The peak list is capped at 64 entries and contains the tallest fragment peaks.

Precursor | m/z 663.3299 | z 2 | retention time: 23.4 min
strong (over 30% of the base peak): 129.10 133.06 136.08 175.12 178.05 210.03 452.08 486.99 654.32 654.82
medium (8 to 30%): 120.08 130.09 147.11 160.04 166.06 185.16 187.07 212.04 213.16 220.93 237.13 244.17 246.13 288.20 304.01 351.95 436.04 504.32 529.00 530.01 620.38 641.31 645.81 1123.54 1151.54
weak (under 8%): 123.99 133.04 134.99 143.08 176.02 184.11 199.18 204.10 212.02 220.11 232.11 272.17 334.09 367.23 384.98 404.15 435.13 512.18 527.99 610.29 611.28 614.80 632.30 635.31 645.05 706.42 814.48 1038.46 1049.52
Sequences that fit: unidentified
Measured neutral mass: 1324.645 Da

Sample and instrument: The sample was obtained from Homo sapiens. Sample conditions: material: oocyte (single cell); time: metaphase II; treatment: in vitro maturation. For digestion, trypsin was used. Mass spectrometer Q Exactive HF, fragmentation HCD.